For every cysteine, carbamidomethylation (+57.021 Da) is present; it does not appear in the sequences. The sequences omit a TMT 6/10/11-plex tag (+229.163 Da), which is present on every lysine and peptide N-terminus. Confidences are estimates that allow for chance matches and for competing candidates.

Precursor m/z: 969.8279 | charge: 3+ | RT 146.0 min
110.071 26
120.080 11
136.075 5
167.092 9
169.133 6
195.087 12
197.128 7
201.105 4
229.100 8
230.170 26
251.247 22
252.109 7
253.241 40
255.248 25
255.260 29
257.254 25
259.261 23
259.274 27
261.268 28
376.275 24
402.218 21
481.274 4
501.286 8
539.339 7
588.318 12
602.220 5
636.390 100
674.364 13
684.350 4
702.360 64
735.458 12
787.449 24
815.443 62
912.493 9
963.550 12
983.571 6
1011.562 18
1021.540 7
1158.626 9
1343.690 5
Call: GDVSNLPVFQGHGYEDPMVPYK
Probability: 0.99
Modifications: only the fixed ones | Monoisotopic mass: 2906.4679 Da | Precursor error: -2.1 ppm | Share of listed intensity explained: 69% | Cleavages seen: 13 of 21 | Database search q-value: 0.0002 | Source protein: palmitoyl-protein hydrolase (MGAL_10B026947, A0A8B6FV51) | Residues: 817-838 | Organism: Mytilus galloprovincialis | Precursor neutral mass: 2906.462 Da | Residues the ladder does not order: G1-D2, Q10-D16, P17-M18
Ion assignments:
y1: 376.275
y2: 539.339
y3: 636.390
y4: 735.458
y6: 963.550
b2: 402.218
b3: 501.286
b4: 588.318
b5: 702.360
b6: 815.443
b7: 912.493
b8: 1011.562
b9: 1158.626
b5-H2O: 684.350
a5: 674.364
a6: 787.449
a8: 983.571
internal-GH-CO: 167.092
internal-PV-CO: 169.133
internal-GH: 195.087
internal-PV: 197.128
internal-PM-CO: 201.105
internal-PM: 229.100
internal-GHG: 252.109
imm. H: 110.071
imm. F: 120.080
imm. Y: 136.075
intact tag: 230.170

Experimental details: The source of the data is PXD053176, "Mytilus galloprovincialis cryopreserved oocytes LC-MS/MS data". The sample was taken from Mytilus galloprovincialis. Sample conditions: material: oocytes; multiplexed conditions: seawater control, DMSO 1.5 M, ethylene glycol 1.5 M, each cryoprotectant with flash freezing or monitored slow freezing; fraction: 5. The protease used was trypsin. Run on LTQ Orbitrap Elite.